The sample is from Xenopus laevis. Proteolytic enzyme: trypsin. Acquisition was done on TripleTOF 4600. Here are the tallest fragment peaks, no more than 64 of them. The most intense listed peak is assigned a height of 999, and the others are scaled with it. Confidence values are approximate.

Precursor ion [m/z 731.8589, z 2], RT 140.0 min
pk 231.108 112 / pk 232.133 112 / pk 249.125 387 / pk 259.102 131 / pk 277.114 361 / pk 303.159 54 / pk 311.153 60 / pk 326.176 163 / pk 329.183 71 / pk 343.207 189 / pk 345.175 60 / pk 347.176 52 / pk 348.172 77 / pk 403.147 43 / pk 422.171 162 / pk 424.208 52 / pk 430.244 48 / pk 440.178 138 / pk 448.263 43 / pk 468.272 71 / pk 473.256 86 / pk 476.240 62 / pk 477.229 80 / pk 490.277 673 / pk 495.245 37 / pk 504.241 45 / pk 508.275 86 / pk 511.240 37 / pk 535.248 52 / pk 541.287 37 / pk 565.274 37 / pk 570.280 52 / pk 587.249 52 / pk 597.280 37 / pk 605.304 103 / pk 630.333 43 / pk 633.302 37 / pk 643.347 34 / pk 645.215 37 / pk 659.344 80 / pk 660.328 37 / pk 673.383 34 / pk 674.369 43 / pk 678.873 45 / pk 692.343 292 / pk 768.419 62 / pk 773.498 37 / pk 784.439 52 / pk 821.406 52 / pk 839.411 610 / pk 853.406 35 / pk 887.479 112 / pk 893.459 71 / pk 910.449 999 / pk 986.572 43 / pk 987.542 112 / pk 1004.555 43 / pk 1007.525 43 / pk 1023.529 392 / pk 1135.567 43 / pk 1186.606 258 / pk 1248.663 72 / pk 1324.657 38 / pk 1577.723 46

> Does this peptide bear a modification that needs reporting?
Modifications to report: none.

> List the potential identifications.
  EFYIAFSDFPAR (0.99)

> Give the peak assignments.
910.45 is y8, 490.28 is y4, 839.41 is y7, 1023.53 is y9, 249.13 is a2, 277.11 is b2, 692.34 is y6, 1186.61 is y10, 343.21 is y3, 326.18 is y3-NH3, 422.17 is b3-H2O, 440.18 is b3, 605.30 is y5, 473.26 is y4-NH3, 535.25 is b4-H2O, 821.41 is y7-H2O

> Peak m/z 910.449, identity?
The peak at m/z 910.449 is assigned to y8, which represents the last 8 residues (AFSDFPAR), charge 1+.

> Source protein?
Maternal DNA replication licensing factor mcm6 (mmcm6, Q5FWY4), residues 111 to 122; number of other genes with the same peptide: 1.